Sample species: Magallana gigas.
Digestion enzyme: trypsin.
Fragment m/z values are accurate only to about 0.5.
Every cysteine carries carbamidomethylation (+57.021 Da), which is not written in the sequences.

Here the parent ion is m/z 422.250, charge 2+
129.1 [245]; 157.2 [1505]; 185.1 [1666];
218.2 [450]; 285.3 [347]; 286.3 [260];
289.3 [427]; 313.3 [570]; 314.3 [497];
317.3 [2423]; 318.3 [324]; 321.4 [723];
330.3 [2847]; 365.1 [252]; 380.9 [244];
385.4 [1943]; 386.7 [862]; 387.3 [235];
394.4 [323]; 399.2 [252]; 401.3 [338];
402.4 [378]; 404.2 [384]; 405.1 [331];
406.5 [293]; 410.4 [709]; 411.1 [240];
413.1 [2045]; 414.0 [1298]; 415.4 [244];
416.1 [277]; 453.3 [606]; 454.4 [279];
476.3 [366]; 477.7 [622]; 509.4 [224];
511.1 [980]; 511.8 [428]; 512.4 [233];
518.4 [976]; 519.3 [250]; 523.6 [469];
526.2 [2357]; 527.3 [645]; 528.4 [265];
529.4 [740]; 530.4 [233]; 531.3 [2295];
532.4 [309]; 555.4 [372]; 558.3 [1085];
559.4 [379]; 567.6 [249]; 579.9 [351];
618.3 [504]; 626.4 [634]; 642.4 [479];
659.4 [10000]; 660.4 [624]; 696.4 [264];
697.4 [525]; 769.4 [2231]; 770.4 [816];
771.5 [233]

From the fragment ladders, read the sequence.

The neutral mass is 842.485 Da for the 2+ precursor at m/z 422.250.

y fragments, read from the C-terminus, starting with one water and one proton (19.018):
y2 218.2: +199.2 = a gap consistent with A + K/Q
y3 289.3: +71.1 = A
y4 402.4: +113.1 = L/I
y5 531.3: +128.9 = E
y6 659.4: +128.1 = K/Q
From the last y ion to the intact peptide (MH+): 184.1 = a gap consistent with A + L/I, or P + S

b ladder, starting at 1.007 for a proton, read from the N-terminus:
b2 185.1: +184.1 = a gap consistent with A + L/I, or P + S
b3 313.3: +128.2 = K/Q
b5 555.4: +242.1 = a gap consistent with E + L/I, or K/Q + N
b6 626.4: +71.0 = A
b7 697.4: +71.0 = A
Interval from the last b ion to the full peptide (MH+ less H2O): 128.1 = K/Q

Partial sequence: [gap 184.1](K/Q)ELAA(K/Q). Any L could be I.

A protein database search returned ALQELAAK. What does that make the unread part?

- AL: calculated 184.121, observed 184.1
The peptide's calculated mass is 842.486 Da.

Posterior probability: 0.99
Peak annotations: 659.4 [y6]; 330.3 [y6++]; 531.3 [y5]; 413.1 [precursor-H2O++]; 185.1 [b2]; 157.2 [a2]; 386.7 [y7++]; 626.4 [b6]; 660.4 [y6 M+1]; 313.3 [b3]; 697.4 [b7]; 642.4 [y6-NH3]; 218.2 [y2]; 289.3 [y3]; 402.4 [y4]; 555.4 [b5]; 285.3 [a3]; 532.4 [y5 M+1]; 129.1 [y1-H2O]